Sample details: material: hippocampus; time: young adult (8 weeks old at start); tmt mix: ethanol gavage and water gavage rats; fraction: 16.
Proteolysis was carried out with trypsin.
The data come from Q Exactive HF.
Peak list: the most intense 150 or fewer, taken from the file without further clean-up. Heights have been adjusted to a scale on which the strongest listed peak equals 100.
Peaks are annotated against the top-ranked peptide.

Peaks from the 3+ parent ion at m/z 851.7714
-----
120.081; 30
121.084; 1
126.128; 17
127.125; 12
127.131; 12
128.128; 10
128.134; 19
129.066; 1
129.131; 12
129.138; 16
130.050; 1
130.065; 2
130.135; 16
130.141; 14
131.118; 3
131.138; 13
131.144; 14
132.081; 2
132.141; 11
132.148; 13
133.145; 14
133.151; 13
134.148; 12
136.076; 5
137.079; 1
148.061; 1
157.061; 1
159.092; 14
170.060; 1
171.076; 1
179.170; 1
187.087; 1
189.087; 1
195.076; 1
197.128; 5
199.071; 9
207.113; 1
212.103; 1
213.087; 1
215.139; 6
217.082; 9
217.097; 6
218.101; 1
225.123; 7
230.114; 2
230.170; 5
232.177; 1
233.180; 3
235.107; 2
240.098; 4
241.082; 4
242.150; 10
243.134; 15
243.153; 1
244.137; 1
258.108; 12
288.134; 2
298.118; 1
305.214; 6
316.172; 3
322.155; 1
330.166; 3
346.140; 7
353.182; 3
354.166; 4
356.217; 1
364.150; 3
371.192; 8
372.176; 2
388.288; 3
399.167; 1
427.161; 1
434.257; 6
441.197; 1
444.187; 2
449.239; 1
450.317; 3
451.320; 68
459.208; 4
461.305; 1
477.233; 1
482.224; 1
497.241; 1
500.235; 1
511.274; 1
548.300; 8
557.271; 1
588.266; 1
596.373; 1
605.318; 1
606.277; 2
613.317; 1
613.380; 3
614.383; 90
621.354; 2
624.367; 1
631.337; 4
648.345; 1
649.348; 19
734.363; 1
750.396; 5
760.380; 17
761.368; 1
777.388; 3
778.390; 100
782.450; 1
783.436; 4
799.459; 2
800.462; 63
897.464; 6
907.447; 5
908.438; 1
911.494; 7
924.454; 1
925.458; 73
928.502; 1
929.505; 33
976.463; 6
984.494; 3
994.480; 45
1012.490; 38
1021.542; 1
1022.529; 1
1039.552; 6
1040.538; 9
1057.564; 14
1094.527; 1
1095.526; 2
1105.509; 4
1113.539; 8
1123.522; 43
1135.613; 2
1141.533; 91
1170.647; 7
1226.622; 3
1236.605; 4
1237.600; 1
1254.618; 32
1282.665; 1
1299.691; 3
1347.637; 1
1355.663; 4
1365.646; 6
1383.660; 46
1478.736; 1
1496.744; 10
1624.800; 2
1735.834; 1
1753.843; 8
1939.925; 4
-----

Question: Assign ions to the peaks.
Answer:
m/z 120.081: imm. F
m/z 121.084: imm. F 13C
m/z 126.128: reporter ion
m/z 127.125: reporter ion
m/z 127.131: reporter ion
m/z 128.128: reporter ion
m/z 128.134: reporter ion
m/z 129.131: reporter ion
m/z 129.138: reporter ion
m/z 130.135: reporter ion
m/z 130.141: reporter ion
m/z 131.138: reporter ion
m/z 131.144: reporter ion
m/z 132.141: reporter ion
m/z 132.148: reporter ion
m/z 133.145: reporter ion
m/z 133.151: reporter ion
m/z 134.148: reporter ion
m/z 136.076: imm. Y
m/z 137.079: imm. Y 13C
m/z 159.092: imm. W
m/z 189.087: int(SE-CO)
m/z 199.071: int(SE-H2O)
m/z 207.113: int(FS-CO)
m/z 215.139: int(EL-CO)
m/z 217.082: int(SE)
m/z 217.097: int(FS-H2O)
m/z 218.101: int(FS-H2O) 13C
m/z 225.123: int(EL-H2O)
m/z 230.114: int(QE-CO)
m/z 235.107: int(FS)
m/z 240.098: int(QE-H2O)
m/z 242.150: int(LQ)
m/z 243.134: int(EL)
m/z 243.153: int(LQ) 13C
m/z 244.137: int(EL) 13C
m/z 258.108: int(QE)
m/z 305.214: intact tag
m/z 330.166: int(SEL)
m/z 346.140: int(EFS-H2O)
m/z 353.182: int(ELQ-H2O)
m/z 354.166: int(ELE-H2O)
m/z 356.217: int(LEL)
m/z 364.150: int(EFS)
m/z 371.192: int(ELQ)
m/z 372.176: int(ELE)
m/z 434.257: b1
m/z 444.187: int(QEW)
m/z 451.320: y1
m/z 459.208: int(SELE)
m/z 477.233: int(FSEL)
m/z 500.235: int(ELQE)
m/z 548.300: b2
m/z 557.271: int(LQEW)
m/z 596.373: y2-H2O
m/z 614.383: y2
m/z 621.354: a3
m/z 631.337: b3-H2O
m/z 649.348: b3
m/z 750.396: a4
m/z 760.380: b4-H2O
m/z 761.368: b4-NH3
m/z 778.390: b4
m/z 782.450: y3-H2O
m/z 783.436: y3-NH3
m/z 800.462: y3
m/z 897.464: a5
m/z 907.447: b5-H2O
m/z 908.438: b5-NH3
m/z 911.494: y4-H2O
m/z 925.458: b5
m/z 929.505: y4
m/z 984.494: a6
m/z 994.480: b6-H2O
m/z 1012.490: b6
m/z 1039.552: y5-H2O
m/z 1040.538: y5-NH3
m/z 1057.564: y5
m/z 1113.539: a7
m/z 1123.522: b7-H2O
m/z 1141.533: b7
m/z 1170.647: y6
m/z 1226.622: a8
m/z 1236.605: b8-H2O
m/z 1237.600: b8-H2O 13C
m/z 1254.618: b8
m/z 1282.665: y7-NH3
m/z 1299.691: y7
m/z 1355.663: a9
m/z 1365.646: b9-H2O
m/z 1383.660: b9
m/z 1478.736: b10-H2O
m/z 1496.744: b10
m/z 1624.800: b11
m/z 1735.834: b12-H2O
m/z 1753.843: b12
m/z 1939.925: b13

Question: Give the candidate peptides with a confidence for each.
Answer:
- (tmtpro)-ENTEFSELELQEWYK(tmtpro) (almost certain, 99%)

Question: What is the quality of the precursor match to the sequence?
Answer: -0.3 ppm, based on a calculated m/z of 851.7717.

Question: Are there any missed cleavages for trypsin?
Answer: No site was missed.